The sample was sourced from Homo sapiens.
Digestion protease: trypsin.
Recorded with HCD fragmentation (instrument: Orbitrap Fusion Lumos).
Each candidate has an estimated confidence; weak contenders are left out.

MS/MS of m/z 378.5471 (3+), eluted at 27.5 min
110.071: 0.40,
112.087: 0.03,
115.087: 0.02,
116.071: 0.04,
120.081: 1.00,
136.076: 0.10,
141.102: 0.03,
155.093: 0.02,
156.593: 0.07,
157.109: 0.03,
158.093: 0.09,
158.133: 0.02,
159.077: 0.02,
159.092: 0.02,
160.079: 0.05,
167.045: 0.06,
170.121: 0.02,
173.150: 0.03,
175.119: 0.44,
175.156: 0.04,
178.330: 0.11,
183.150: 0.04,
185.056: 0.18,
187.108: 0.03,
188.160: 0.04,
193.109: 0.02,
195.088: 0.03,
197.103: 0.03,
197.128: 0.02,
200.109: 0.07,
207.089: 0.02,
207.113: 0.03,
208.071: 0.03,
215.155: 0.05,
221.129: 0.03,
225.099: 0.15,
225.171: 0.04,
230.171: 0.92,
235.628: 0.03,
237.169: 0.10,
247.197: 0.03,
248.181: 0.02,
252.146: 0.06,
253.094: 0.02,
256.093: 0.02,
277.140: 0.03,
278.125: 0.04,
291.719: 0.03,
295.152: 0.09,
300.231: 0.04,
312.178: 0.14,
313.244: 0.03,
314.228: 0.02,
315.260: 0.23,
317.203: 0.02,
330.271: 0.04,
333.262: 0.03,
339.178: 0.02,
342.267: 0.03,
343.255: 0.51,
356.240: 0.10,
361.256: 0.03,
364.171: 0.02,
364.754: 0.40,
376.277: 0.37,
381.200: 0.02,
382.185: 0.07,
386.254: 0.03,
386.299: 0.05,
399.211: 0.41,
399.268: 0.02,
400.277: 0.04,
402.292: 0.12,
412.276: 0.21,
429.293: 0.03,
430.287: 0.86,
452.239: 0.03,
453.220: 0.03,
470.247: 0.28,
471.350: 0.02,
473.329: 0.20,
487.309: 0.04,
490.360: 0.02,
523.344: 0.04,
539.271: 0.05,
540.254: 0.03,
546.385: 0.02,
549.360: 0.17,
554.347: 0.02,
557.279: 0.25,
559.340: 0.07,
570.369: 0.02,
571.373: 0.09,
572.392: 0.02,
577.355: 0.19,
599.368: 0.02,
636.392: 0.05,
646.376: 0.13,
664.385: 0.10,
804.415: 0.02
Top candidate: [TMT6plex]-ISFSASHR [99%]
Mods: a TMT 6/10/11-plex tag on the N-terminus
Calculated monoisotopic mass: 1132.6192 Da
Backbone bonds with an ion: 7 of 7
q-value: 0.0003
From protein: 6-pyruvoyl tetrahydrobiopterin synthase (PTS, Q03393)
Residues: 18-25
Protein's organism: Homo sapiens
Observed mass: 1132.619 Da
Annotation:
m/z 110.071: immonium H
m/z 112.087: immonium R-NH3
m/z 120.081: immonium F
m/z 156.593: y2^2+
m/z 157.109: y1-H2O
m/z 158.093: y1-NH3
m/z 159.077: int SA
m/z 175.119: y1
m/z 197.103: int SH-CO
m/z 200.109: y3^2+
m/z 207.089: int SH-H2O
m/z 225.099: int SH
m/z 230.171: intact tag
m/z 235.628: y4^2+
m/z 295.152: y2-NH3
m/z 312.178: y2
m/z 315.260: a1
m/z 343.255: b1
m/z 381.200: y3-H2O
m/z 382.185: y3-NH3
m/z 399.211: y3
m/z 402.292: a2
m/z 412.276: b2-H2O
m/z 430.287: b2
m/z 452.239: y4-H2O
m/z 453.220: y4-NH3
m/z 470.247: y4
m/z 539.271: y5-H2O
m/z 540.254: y5-NH3
m/z 549.360: a3
m/z 557.279: y5
m/z 559.340: b3-H2O
m/z 577.355: b3
m/z 636.392: a4
m/z 646.376: b4-H2O
m/z 664.385: b4